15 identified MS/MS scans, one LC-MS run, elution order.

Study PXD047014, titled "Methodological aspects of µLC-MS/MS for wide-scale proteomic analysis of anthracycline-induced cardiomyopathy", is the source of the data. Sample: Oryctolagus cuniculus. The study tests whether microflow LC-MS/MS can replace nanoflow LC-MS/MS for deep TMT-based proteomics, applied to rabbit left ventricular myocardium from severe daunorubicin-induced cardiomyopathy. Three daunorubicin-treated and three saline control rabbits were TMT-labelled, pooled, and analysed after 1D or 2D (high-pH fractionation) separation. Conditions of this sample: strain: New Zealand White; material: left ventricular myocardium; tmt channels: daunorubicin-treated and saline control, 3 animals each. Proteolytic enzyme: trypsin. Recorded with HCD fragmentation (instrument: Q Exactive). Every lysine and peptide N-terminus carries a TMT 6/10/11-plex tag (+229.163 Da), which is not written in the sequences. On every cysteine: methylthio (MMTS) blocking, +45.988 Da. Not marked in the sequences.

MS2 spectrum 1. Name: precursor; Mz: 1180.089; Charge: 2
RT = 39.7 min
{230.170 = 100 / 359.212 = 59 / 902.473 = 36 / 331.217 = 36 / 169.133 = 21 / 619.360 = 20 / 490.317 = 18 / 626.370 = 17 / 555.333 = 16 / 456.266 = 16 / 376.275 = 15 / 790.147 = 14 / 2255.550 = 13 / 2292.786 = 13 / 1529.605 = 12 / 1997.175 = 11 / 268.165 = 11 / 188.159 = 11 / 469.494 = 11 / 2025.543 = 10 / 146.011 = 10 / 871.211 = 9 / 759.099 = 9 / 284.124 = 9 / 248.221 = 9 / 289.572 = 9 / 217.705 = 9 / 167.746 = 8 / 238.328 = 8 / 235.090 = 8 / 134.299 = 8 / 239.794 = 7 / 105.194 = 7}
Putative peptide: EPVASTAEGQEEPADENK (confidence 90%)
Modifications: only the fixed ones | Calculated monoisotopic mass: 2358.1593 Da
Peak labels:
230.170 cleaved tag
359.212 b1
902.473 y6
331.217 a1
619.360 y3
490.317 y2
626.370 b4
555.333 b3
456.266 b2
376.275 y1
268.165 int. PVA
284.124 int. PAD

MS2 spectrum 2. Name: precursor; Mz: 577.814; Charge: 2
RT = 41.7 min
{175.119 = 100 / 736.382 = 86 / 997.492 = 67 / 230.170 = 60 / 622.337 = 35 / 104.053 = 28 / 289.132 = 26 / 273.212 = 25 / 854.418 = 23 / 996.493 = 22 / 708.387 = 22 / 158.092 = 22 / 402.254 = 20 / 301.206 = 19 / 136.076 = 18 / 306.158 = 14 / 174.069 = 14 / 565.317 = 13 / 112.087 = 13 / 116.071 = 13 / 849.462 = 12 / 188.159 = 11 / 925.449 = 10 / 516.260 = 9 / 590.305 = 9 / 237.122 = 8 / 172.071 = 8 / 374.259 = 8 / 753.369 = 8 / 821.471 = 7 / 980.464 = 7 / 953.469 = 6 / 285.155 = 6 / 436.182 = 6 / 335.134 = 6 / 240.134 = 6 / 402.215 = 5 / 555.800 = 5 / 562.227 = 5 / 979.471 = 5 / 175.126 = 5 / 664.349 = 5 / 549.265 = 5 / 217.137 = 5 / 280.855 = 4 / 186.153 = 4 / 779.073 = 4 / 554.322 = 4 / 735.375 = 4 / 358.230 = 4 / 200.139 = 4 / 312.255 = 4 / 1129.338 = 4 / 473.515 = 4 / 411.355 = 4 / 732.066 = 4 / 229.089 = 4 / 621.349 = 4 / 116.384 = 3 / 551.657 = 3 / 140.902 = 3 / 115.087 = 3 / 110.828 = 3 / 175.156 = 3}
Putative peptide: ATYGNIMR (confidence 99%)
Modifications: only the fixed ones | Calculated monoisotopic mass: 1153.6117 Da
Peak labels:
175.119 y1
736.382 b5
230.170 cleaved tag
622.337 b4
104.053 M immonium
289.132 y2-NH3
273.212 a1
854.418 y7
708.387 a5
158.092 y1-NH3
402.254 b2
301.206 b1
136.076 Y immonium
306.158 y2
565.317 b3
112.087 R-NH3 immonium
849.462 b6
516.260 y4-NH3
590.305 y5
172.071 int. GN
374.259 a2
753.369 y6
821.471 a6
285.155 int. GNI
436.182 int. TYGN
335.134 int. YGN
402.215 y3-NH3

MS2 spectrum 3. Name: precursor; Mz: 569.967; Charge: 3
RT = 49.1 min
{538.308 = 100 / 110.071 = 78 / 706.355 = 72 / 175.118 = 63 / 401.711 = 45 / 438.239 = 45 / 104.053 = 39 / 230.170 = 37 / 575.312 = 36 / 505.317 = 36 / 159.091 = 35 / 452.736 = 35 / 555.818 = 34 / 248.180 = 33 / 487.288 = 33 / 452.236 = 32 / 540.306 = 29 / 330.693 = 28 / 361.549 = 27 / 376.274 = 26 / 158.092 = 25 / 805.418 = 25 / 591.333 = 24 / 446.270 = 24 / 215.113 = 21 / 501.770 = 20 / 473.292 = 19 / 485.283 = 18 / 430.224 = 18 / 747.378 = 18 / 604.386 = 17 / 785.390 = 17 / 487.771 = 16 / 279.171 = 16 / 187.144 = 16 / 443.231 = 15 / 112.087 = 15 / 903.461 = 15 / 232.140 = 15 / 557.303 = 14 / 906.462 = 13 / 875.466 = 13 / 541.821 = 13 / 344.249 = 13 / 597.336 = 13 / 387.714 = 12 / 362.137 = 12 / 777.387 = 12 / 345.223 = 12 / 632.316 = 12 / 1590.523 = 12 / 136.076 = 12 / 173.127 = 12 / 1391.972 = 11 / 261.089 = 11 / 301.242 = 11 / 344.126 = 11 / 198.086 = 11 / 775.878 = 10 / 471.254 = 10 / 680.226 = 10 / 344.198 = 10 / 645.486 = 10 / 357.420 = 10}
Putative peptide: RGNMNTVMETIGR (confidence 99%)
Modifications: only the fixed ones | Calculated monoisotopic mass: 1706.8759 Da
Peak labels:
706.355 y6
175.118 y1
401.711 b5++
104.053 M immonium
230.170 cleaved tag
575.312 y5
452.736 b6++ iso1
452.236 b6++
540.306 b3-NH3
158.092 y1-NH3
805.418 y7
446.270 y4
215.113 y2-NH3
501.770 b7++
785.390 b5-NH3
279.171 b3++
443.231 b6-H2O++
112.087 R-NH3 immonium
903.461 b6
232.140 y2
557.303 y5-H2O
906.462 y8
875.466 a6
362.137 int. MET
345.223 y3
344.126 int. MET-H2O

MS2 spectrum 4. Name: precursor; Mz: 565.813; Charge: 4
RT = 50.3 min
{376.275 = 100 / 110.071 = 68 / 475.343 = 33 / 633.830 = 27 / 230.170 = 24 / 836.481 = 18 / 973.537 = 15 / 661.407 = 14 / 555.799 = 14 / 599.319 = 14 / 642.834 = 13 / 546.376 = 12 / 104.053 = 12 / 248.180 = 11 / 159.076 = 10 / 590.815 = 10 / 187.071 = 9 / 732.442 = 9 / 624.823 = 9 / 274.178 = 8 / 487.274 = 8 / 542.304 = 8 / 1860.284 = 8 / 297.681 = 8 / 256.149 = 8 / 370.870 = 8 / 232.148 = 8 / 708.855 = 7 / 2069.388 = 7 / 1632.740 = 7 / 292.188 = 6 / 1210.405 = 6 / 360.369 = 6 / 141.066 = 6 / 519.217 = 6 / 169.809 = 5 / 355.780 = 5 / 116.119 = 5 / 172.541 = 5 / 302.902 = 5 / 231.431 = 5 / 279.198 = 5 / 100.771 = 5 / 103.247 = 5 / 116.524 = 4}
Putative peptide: HLNLEHHSSMIADAVK (confidence 99%)
Modifications: only the fixed ones | Calculated monoisotopic mass: 2259.2200 Da
Peak labels:
376.275 y1
110.071 H immonium
475.343 y2
633.830 b9-H2O++
230.170 cleaved tag
836.481 b5
973.537 b6
661.407 y4
555.799 b7++
599.319 b8++
642.834 b9++
546.376 y3
104.053 M immonium
159.076 int. AD-CO
187.071 int. AD
732.442 y5
487.274 b6++
297.681 b3++
370.870 b7+++

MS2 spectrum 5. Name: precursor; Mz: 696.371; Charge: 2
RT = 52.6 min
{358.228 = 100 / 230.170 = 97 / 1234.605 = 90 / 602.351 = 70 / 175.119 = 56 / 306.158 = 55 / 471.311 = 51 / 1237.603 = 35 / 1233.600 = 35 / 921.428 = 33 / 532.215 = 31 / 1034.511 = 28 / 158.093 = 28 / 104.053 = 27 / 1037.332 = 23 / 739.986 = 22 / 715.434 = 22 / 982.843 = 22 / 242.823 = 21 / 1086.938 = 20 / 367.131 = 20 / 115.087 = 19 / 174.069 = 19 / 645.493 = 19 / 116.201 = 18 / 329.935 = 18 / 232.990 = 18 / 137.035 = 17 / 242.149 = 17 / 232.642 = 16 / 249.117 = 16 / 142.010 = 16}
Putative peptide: QLMLQNEMR (confidence 99%)
Modifications: only the fixed ones | Calculated monoisotopic mass: 1390.7264 Da
Peak labels:
358.228 b1
230.170 cleaved tag
602.351 b3
175.119 y1
306.158 y2
471.311 b2
921.428 y7
532.215 y4-NH3
1034.511 y8
158.093 y1-NH3
104.053 M immonium
715.434 b4
242.149 int. LQ

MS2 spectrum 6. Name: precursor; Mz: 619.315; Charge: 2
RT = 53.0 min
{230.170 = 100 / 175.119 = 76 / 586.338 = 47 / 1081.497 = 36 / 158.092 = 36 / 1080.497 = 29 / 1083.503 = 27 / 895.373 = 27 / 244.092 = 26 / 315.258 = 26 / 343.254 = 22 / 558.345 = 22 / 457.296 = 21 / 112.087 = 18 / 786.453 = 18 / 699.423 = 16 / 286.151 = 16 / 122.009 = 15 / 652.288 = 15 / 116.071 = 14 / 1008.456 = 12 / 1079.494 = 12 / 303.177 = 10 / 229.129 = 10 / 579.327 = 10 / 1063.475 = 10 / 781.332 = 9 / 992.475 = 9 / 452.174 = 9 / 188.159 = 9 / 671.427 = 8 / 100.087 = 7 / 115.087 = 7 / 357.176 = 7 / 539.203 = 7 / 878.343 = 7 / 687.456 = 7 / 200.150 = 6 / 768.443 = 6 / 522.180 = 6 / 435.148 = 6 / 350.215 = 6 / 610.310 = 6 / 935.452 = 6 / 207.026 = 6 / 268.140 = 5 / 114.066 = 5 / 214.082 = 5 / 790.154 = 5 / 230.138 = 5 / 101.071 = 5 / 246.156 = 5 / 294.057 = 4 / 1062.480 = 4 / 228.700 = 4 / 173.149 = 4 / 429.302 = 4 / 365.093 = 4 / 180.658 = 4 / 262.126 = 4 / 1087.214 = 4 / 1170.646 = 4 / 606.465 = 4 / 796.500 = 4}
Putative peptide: INEISCGAR (confidence 99%)
Modifications: only the fixed ones | Calculated monoisotopic mass: 1236.6158 Da
Peak labels:
230.170 cleaved tag
175.119 y1
586.338 b3
158.092 y1-NH3
895.373 y8
244.092 int. NE
315.258 a1
343.254 b1
558.345 a3
457.296 b2
112.087 R-NH3 immonium
786.453 b5
699.423 b4
286.151 y3-NH3
652.288 y6
303.177 y3
229.129 y2-NH3
781.332 y7
992.475 b7
452.174 y4
671.427 a4
357.176 int. NEI
539.203 y5
878.343 y8-NH3
768.443 b5-H2O
522.180 y5-NH3
435.148 y4-NH3
610.310 p-H2O++
935.452 b6
207.026 int. CG
246.156 y2
294.057 int. SCG
429.302 a2
365.093 int. SCGA

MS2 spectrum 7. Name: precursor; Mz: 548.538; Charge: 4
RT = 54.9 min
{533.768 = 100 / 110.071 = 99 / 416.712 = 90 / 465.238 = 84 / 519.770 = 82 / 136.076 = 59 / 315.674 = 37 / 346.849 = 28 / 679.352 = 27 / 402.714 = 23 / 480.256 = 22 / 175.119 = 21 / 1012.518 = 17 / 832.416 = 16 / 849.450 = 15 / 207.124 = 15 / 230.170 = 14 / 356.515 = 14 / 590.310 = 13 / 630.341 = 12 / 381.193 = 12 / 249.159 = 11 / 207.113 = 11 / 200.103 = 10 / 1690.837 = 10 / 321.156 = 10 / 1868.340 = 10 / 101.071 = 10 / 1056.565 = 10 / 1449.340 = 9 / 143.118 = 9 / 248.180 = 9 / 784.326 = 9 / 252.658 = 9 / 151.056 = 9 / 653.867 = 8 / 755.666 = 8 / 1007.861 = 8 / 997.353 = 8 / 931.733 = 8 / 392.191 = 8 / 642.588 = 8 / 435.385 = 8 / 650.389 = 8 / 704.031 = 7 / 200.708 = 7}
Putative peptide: REDMAPHIYAVAQAAYR (confidence 99%)
Modifications: only the fixed ones | Calculated monoisotopic mass: 2190.1207 Da
Peak labels:
533.768 b7++
110.071 H immonium
416.712 b5++
465.238 b6++
136.076 Y immonium
315.674 b3++
679.352 y6
480.256 y4
175.119 y1
1012.518 y9
832.416 b5
849.450 y8
230.170 cleaved tag
590.310 b8++
630.341 b3
381.193 b4++
200.103 int. AQ
321.156 y2-NH3
101.071 Q immonium
392.191 y3-NH3

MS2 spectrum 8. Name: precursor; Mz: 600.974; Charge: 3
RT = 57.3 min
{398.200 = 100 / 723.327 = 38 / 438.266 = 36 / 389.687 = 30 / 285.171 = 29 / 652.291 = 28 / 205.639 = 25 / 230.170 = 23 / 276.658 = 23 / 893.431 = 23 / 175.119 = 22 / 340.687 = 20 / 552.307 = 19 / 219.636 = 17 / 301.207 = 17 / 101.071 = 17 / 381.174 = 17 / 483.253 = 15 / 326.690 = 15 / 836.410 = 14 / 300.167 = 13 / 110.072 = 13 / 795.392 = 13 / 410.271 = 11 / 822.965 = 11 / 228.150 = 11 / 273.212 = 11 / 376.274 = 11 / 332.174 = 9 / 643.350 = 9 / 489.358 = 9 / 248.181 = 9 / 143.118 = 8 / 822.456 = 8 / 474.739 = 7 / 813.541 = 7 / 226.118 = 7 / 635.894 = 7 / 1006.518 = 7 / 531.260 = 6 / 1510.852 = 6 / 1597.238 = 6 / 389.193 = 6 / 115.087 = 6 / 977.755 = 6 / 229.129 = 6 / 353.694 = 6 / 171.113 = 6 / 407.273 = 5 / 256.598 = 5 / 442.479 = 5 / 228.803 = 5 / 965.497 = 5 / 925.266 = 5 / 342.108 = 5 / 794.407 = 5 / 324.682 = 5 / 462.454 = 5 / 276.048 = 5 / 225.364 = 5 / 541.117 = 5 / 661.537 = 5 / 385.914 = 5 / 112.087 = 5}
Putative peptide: AHNQDLGLAGSCLAR (confidence 99%)
Modifications: only the fixed ones | Calculated monoisotopic mass: 1799.8974 Da
Peak labels:
398.200 b5++
723.327 y7
438.266 b2
389.687 b5-NH3++
652.291 y6
230.170 cleaved tag
276.658 b3++
893.431 y9
175.119 y1
340.687 b4++
552.307 b3
219.636 b2++
301.207 b1
101.071 Q immonium
483.253 b7++
836.410 y8
110.072 H immonium
795.392 b5
410.271 a2
273.212 a1
332.174 b4-NH3++
143.118 int. LG-CO
474.739 b7-NH3++
1006.518 y10
389.193 b5-H2O++
229.129 y2-NH3
171.113 int. LG
965.497 b7
112.087 R-NH3 immonium

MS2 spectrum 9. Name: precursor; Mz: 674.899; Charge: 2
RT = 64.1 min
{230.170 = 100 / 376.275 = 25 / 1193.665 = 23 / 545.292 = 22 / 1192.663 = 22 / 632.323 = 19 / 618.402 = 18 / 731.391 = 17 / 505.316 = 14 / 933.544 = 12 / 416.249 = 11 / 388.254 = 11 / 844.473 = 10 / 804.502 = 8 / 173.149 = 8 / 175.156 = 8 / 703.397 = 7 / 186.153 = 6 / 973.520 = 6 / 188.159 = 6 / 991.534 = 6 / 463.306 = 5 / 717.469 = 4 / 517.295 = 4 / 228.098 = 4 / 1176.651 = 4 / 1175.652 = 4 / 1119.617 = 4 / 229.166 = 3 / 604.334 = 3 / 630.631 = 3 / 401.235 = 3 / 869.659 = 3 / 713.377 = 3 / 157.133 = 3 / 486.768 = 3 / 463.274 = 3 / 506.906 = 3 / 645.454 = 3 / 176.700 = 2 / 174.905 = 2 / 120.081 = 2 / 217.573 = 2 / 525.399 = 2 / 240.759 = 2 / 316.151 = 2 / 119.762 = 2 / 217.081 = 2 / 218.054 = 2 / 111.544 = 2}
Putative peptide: WESVIEK (confidence 99%)
Modifications: only the fixed ones | Calculated monoisotopic mass: 1347.7804 Da
Peak labels:
230.170 cleaved tag
376.275 y1
545.292 b2
632.323 b3
618.402 y3
731.391 b4
505.316 y2
933.544 y6
416.249 b1
388.254 a1
844.473 b5
804.502 y5
703.397 a4
973.520 b6
717.469 y4
517.295 a2
604.334 a3
713.377 b4-H2O
316.151 int. ESV
217.081 int. ES

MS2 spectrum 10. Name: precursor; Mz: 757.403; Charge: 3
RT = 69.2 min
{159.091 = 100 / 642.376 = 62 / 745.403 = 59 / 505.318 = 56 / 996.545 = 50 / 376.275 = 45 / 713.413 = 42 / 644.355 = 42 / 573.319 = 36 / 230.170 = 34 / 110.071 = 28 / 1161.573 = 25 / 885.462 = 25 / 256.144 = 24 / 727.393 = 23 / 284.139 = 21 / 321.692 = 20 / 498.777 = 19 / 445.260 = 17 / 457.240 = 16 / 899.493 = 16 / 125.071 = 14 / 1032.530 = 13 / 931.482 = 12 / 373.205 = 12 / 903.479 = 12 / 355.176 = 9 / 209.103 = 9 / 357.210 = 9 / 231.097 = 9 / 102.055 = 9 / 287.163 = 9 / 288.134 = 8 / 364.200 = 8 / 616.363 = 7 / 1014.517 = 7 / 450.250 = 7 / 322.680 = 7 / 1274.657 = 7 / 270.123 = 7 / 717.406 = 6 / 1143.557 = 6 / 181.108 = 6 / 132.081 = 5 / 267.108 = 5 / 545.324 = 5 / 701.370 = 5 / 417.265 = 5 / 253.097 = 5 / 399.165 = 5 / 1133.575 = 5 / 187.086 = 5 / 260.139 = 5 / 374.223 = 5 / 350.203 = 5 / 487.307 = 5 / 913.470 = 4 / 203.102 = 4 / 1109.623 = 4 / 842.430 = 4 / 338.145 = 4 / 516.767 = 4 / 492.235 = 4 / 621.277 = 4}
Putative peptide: SGAQATWTELPWAHEK (confidence 99%)
Modifications: only the fixed ones | Calculated monoisotopic mass: 2269.1897 Da
Peak labels:
159.091 W immonium
642.376 y3
745.403 b6
505.318 y2
996.545 y6
376.275 y1
713.413 y4
644.355 b5
573.319 b4
230.170 cleaved tag
110.071 H immonium
1161.573 b9
256.144 int. PW-CO
727.393 b6-H2O
284.139 int. PW
321.692 y3++
498.777 y6++
445.260 b3
899.493 y5
1032.530 b8
931.482 b7
355.176 int. PWA
209.103 int. AH
357.210 y4++
231.097 int. TE
102.055 E immonium
288.134 int. TW
616.363 a5
1014.517 b8-H2O
450.250 y5++
1274.657 b10
270.123 int. TW-H2O
717.406 a6
1143.557 b9-H2O
181.108 int. AH-CO
267.108 int. HE
545.324 a4
417.265 a3
1133.575 a9
260.139 int. TW-CO
374.223 b2
487.307 y2-H2O
913.470 y13++
203.102 int. TE-CO
1109.623 y7
338.145 int. AHE
492.235 int. PWAH
621.277 int. PWAHE

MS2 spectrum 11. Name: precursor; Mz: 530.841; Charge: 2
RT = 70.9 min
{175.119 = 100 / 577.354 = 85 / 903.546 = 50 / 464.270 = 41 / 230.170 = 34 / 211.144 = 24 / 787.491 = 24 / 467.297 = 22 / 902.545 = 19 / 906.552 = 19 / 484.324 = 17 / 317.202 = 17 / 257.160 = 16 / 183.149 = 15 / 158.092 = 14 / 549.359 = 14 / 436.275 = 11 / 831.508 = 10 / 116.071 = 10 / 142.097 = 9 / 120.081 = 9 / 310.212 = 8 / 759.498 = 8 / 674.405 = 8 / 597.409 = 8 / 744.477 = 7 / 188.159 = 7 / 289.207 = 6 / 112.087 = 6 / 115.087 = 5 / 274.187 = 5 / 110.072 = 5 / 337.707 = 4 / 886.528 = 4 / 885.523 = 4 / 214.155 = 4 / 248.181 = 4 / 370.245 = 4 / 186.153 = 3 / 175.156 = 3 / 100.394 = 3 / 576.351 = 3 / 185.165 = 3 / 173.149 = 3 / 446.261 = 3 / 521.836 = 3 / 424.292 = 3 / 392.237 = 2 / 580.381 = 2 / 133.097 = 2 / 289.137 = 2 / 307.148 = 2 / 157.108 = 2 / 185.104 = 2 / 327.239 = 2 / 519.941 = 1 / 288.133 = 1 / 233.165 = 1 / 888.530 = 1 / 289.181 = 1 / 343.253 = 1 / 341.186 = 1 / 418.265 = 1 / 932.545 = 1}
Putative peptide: SFLPLVR (confidence 98%)
Modifications: only the fixed ones | Calculated monoisotopic mass: 1059.6644 Da
Peak labels:
175.119 y1
577.354 b3
464.270 b2
230.170 cleaved tag
211.144 int. LP
787.491 b5
467.297 y4-NH3
484.324 y4
317.202 b1
257.160 y2-NH3
183.149 int. LP-CO
158.092 y1-NH3
549.359 a3
436.275 a2
120.081 F immonium
310.212 int. PLV
759.498 a5
674.405 b4
597.409 y5
744.477 y6
289.207 a1
112.087 R-NH3 immonium
274.187 y2
370.245 y3-NH3
446.261 b2-H2O
521.836 p-H2O++
580.381 y5-NH3
157.108 y1-H2O

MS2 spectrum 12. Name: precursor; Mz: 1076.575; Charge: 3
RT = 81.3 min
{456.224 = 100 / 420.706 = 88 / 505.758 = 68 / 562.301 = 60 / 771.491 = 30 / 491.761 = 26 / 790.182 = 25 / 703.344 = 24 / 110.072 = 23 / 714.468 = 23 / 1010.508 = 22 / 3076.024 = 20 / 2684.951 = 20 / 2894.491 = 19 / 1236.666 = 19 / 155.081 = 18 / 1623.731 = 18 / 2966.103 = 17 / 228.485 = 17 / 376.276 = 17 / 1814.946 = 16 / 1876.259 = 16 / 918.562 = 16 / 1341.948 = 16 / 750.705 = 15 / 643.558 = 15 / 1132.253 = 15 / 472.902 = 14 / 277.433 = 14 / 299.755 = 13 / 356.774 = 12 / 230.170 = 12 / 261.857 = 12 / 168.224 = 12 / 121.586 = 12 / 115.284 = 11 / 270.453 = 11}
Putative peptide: TGEGEHAVLLLPGM(ox)LGSGETDFGPQLK (confidence 90%)
Modifications: oxidation on M14 | Calculated monoisotopic mass: 3226.6950 Da
Peak labels:
456.224 b7++
420.706 b6++
505.758 b8++
562.301 b9++
771.491 y5
703.344 b5
110.072 H immonium
714.468 y4
1010.508 b8
1236.666 b10
155.081 int. PG
376.276 y1
1814.946 y16-CH4SO
918.562 y6
230.170 cleaved tag

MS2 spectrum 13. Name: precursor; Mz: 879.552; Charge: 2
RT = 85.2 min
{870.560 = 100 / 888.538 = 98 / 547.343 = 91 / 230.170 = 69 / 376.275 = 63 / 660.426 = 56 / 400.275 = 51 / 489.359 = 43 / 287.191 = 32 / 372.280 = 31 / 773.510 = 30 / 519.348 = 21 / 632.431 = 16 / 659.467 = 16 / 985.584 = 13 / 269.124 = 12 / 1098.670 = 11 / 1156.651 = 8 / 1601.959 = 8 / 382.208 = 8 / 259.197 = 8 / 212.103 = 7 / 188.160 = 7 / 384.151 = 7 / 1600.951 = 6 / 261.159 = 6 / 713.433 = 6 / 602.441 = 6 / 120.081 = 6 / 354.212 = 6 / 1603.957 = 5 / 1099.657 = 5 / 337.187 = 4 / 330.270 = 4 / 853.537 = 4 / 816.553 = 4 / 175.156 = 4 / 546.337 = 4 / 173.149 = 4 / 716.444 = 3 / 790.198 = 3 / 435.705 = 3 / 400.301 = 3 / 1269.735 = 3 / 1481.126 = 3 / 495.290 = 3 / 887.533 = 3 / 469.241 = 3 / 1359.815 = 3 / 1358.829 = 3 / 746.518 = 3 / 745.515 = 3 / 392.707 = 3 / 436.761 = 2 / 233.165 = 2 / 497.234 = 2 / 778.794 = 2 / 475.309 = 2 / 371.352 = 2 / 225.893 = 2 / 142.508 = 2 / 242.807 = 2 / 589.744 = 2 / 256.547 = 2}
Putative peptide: GLFIIDPNGIIK (confidence 99%)
Modifications: only the fixed ones | Calculated monoisotopic mass: 1757.0857 Da
Peak labels:
870.560 y6
888.538 b6
547.343 b3
230.170 cleaved tag
376.275 y1
660.426 b4
400.275 b2
489.359 y2
287.191 b1
372.280 a2
773.510 b5
519.348 a3
632.431 a4
659.467 y4
985.584 b7
269.124 int. PNG
1098.670 y8
1156.651 b9
382.208 int. PNGI
259.197 a1
212.103 int. PN
384.151 int. DPNG
261.159 int. LF
602.441 y3
120.081 F immonium
853.537 y6-NH3
1269.735 b10
495.290 int. PNGII
1358.829 y10
745.515 a5
233.165 int. LF-CO

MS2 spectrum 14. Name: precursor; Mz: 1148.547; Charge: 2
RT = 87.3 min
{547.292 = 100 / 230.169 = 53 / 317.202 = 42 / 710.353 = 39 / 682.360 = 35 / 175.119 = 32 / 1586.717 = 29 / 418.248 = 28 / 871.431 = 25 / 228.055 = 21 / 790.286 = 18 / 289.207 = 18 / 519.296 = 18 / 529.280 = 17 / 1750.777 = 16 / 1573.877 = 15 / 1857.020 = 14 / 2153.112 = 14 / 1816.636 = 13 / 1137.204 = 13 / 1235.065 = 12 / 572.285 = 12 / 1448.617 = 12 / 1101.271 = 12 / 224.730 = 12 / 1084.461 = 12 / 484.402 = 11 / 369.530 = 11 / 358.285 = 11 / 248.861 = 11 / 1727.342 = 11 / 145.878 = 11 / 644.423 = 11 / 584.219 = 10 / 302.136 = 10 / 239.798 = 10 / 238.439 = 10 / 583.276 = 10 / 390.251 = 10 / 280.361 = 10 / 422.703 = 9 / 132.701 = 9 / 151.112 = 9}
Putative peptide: STEYPCAGLVEGLEYSFR (confidence 90%)
Modifications: only the fixed ones | Calculated monoisotopic mass: 2295.0754 Da
Peak labels:
547.292 b3
230.169 cleaved tag
317.202 b1
710.353 b4
682.360 a4
175.119 y1
1586.717 y14
418.248 b2
871.431 y7
289.207 a1
519.296 a3
529.280 b3-H2O
572.285 y4
1084.461 b8
390.251 a2

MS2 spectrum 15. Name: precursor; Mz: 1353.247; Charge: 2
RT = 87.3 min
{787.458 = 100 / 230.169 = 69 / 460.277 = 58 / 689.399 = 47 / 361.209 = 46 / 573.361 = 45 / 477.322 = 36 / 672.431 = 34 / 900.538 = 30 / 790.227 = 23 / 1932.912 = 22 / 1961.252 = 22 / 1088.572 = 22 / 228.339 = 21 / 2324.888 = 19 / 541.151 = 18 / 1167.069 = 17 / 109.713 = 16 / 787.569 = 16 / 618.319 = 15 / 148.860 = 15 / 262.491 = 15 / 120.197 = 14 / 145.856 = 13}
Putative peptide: MVLVDLPGVISTVTSGM(ox)APDTK (confidence 90%)
Modifications: oxidation on M17 | Calculated monoisotopic mass: 2704.4797 Da
Peak labels:
787.458 b5
230.169 cleaved tag
460.277 b2
689.399 y4
361.209 b1
573.361 b3
477.322 y2
672.431 b4
900.538 b6
1088.572 y9-CH4SO